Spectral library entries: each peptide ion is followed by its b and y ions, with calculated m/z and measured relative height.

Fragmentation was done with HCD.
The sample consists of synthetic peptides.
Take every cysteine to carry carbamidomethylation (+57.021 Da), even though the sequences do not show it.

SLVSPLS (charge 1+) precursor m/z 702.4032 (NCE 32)
"201.123","36" b2
"219.134","12" y2
"300.192","25" b3
"316.187","100" y3
"387.224","17" b4
"403.219","46" y4
"484.277","9" b5

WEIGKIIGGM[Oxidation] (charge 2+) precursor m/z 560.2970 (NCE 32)
"166.053","37" y1
"223.075","20" y2
"280.096","36" y3
"316.129","77" b2
"393.180","36" y4
"429.213","8" b3
"506.264","11" y5
"614.330","4" b5
"634.359","7" y6
"691.381","66" y7
"727.414","10" b6
"804.465","100" y8
"840.498","6" b7
"933.507","33" y9

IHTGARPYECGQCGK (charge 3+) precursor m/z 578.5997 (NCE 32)
"147.113","5" y1
"204.134","6" y2
"251.150","34" b2
"352.198","3" b3
"364.165","8" y3
"549.245","2" y5
"549.721","1" y9^2
"663.290","2" y11^2
"691.801","25" y12^2
"709.276","5" y6
"742.324","100" y13^2
"810.854","5" y14^2
"838.318","1" y7
"1098.434","4" y9

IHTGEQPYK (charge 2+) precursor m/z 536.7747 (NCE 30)
"147.113","13" y1
"251.150","82" b2
"310.176","2" y2
"333.664","2" b6^2
"352.198","10" b3
"407.229","26" y3
"480.233","63" y8^2
"538.262","3" b5
"666.321","16" b6
"721.352","19" y6
"822.399","100" y7
"926.437","4" b8

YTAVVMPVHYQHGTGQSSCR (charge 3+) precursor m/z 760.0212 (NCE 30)
"265.118","13" b2
"336.155","13" b3
"435.224","9" b4
"495.215","1" y9^2
"509.214","4" y4
"534.292","4" b5
"640.775","4" y11^2
"665.333","4" b6
"694.294","4" y6
"709.305","25" y12^2
"758.839","4" y13^2
"762.385","3" b7
"795.341","3" y7
"807.366","100" y14^2
"852.363","19" y8
"872.886","60" y15^2
"922.420","52" y16^2
"971.954","20" y17^2
"972.457","21" b18^2
"989.422","15" y9
"1007.473","36" y18^2
"1057.997","5" y19^2
"1117.480","12" y10
"1280.544","11" y11
"1417.603","4" y12
"1613.724","3" y14

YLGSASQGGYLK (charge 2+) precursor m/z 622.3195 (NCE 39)
"147.113","39" y1
"260.197","35" y2
"277.155","45" b2
"334.176","9" b3
"423.260","17" y3
"480.282","19" y4
"537.303","66" y5
"665.362","14" y6
"752.394","44" y7
"821.379","4" b9
"823.431","21" y8
"910.463","16" y9
"967.484","100" y10
"1080.568","14" y11

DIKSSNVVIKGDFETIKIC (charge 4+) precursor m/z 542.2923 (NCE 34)
"179.048","69" y1
"229.118","15" b2
"267.159","6" y4^2
"292.133","51" y2
"317.683","10" y5^2
"323.164","4" b6^2
"357.213","6" b3
"372.698","3" b7^2
"420.228","100" y3
"422.232","4" b8^2
"444.245","9" b4
"531.277","8" b5
"533.312","50" y4
"571.332","7" b11^2
"605.810","20" y10^2
"628.846","30" b12^2
"634.359","59" y5
"645.320","66" b6
"662.352","31" y11^2
"663.374","10" b18^3
"702.380","4" b13^2
"711.887","11" y12^2
"744.389","34" b7
"761.421","4" y13^2
"763.402","7" y6
"766.901","2" b14^2
"843.457","9" b8
"905.474","3" y16^2
"910.470","3" y7
"956.541","11" b9
"1082.519","10" y9
"1210.614","3" y10

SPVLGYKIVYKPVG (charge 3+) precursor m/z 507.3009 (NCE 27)
"175.108","1" y2
"185.092","43" b2
"272.160","54" y3
"284.160","44" b3
"331.697","5" y6^2
"373.216","5" b7^2
"388.239","6" y7^2
"397.245","17" b4
"400.255","12" y4
"429.758","6" b8^2
"452.287","10" y8^2
"454.266","6" b5
"479.292","5" b9^2
"533.818","6" y9^2
"562.329","70" y10^2
"563.319","43" y5
"617.329","10" b6
"618.871","100" y11^2
"662.387","35" y6
"668.405","83" y12^2
"673.398","2" b12^2
"716.932","17" y13^2
"745.424","12" b7
"775.471","17" y7
"858.508","6" b8
"903.566","2" y8
"1123.651","1" y10

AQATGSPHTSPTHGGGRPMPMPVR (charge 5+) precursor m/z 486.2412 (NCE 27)
"175.119","22" y1
"186.124","4" y3^2
"200.103","95" b2
"271.140","17" b3
"371.240","14" y3
"431.222","53" y12^3
"497.255","21" y14^3
"526.266","9" y15^3
"549.289","33" y10^2
"559.949","17" y16^3
"577.800","100" y11^2
"599.333","9" y5
"605.635","24" y17^3
"637.986","100" y18^3
"646.329","17" y12^2
"666.996","11" y19^3
"686.004","71" y20^3
"719.686","25" y21^3
"743.365","8" y22^3
"745.379","30" y14^2
"788.895","16" y15^2
"839.419","28" y16^2

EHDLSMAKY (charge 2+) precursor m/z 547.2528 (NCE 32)
"182.081","60" y1
"267.109","100" b2
"310.176","87" y2
"381.213","23" y3
"382.136","55" b3
"456.716","20" b8^2
"482.731","37" y8^2
"495.220","23" b4
"512.254","11" y4
"582.252","39" b5
"599.286","34" y5
"712.370","22" y6
"713.292","35" b6
"784.329","62" b7
"827.397","73" y7
"912.424","11" b8

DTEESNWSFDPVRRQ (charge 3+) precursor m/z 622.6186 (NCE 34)
"147.076","7" y1
"217.082","17" b2
"303.178","3" y2
"328.204","100" y5^2
"346.124","5" b3
"385.717","3" y6^2
"459.251","5" y7^2
"475.167","2" b4
"502.767","20" y8^2
"595.807","21" y9^2
"652.828","16" y10^2
"655.400","45" y5
"696.344","52" y11^2
"760.866","37" y12^2
"770.427","1" y6
"825.387","31" y13^2
"1004.527","1" y8

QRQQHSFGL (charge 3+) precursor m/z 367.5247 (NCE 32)
"132.102","70" y1
"189.123","18" y2
"271.146","2" b4^2
"285.167","15" b2
"339.675","77" b5^2
"383.191","90" b6^2
"413.226","20" b3
"456.725","9" b7^2
"485.236","27" b8^2
"541.284","100" b4
"678.343","17" b5
"765.375","5" b6